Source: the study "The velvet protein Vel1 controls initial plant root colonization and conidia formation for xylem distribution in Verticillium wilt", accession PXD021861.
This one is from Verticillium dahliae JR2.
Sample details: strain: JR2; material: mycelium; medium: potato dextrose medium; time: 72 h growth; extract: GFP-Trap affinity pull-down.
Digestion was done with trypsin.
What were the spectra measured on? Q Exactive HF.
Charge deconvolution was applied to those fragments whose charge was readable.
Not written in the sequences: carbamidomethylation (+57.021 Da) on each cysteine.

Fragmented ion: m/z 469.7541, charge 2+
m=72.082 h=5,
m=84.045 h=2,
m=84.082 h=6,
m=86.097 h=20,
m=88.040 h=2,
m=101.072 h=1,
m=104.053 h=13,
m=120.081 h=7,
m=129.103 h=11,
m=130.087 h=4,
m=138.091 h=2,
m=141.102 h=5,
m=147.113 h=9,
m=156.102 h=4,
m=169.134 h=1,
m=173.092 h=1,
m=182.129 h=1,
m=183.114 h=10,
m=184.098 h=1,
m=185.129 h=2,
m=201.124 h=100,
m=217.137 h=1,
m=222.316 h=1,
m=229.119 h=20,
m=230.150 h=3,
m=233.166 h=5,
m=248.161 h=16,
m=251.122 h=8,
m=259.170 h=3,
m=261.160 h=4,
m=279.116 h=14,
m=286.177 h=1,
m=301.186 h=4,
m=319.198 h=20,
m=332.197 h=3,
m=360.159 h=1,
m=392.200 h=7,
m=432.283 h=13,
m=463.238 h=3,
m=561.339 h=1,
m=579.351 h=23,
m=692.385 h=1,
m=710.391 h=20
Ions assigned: y1 +K = 147.113 | y2 +T = 248.161 | y3 +A = 319.198 | y4 +I = 432.283 | y5 +F = 579.351 | y6 +M = 710.391 | b2 +DL = 229.119 | b3 +M = 360.159 | y1-18 = 129.103 | y1-17 = 130.087 | y2-18 = 230.150 | y3-18 = 301.186 | y5-18 = 561.339 | y6-18 = 692.385 | a1 = 88.040 | a2 = 201.124 | int AT = 173.092 | int IA = 185.129 | int FI-28 = 233.166 | int MF-28 = 251.122 | int FI = 261.160 | int MF = 279.116 | int IAT = 286.177 | int FIA = 332.197 | int LMF = 392.200 | int MFIA = 463.238 | K-17 immonium = 84.082 | L/I immonium = 86.097 | M immonium = 104.053 | F immonium = 120.081
Top hit: DLMFIATK
Certainty: firm
Could also be: nothing close
Mods: none | Chemical formula: C43H71N9O12S | Explained intensity: 90% | Bonds covered: 6 of 7 | Source protein: Aldo-keto reductase ausK (BJF96_g7746, A0A2J8ES32) | Organism: Verticillium dahliae | Measured neutral mass: 937.494 Da